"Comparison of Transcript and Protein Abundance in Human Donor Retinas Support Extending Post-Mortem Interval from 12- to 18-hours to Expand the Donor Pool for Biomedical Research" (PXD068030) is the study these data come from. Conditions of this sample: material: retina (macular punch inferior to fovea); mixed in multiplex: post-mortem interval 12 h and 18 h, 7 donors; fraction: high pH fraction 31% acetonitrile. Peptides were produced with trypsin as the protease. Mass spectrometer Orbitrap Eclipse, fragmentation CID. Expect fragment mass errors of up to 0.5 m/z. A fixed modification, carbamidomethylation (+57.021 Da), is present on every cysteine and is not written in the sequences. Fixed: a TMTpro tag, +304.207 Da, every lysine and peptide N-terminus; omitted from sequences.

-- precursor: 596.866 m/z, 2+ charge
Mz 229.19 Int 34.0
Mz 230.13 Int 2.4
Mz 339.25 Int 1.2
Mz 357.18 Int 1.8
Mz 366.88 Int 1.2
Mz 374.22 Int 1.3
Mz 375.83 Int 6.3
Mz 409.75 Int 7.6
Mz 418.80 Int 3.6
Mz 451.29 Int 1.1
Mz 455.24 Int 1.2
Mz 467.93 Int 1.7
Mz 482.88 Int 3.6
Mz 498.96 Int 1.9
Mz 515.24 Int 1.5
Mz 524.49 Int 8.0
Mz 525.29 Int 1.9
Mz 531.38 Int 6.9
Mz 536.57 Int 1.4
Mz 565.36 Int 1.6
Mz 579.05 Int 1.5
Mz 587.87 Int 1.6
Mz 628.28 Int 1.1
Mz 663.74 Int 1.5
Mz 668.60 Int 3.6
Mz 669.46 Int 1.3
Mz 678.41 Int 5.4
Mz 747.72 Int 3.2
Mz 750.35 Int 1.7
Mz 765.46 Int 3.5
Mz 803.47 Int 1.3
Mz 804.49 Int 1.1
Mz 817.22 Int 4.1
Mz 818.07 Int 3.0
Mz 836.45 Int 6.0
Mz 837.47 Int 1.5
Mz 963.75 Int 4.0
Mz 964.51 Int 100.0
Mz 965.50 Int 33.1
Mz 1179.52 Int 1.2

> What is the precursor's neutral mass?
The m/z less the proton mass (1.00728), all multiplied by 2, is 1191.717 Da.

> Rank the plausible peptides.
FLLSAQPL (confidence 99%)

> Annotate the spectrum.
- 229.19: y2
- 357.18: y3
- 678.41: b3
- 765.46: b4
- 836.45: b5
- 837.47: b5 13C
- 964.51: b6
- 965.50: b6 13C

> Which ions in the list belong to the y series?
y2 and y3.

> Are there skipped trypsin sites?
No, none.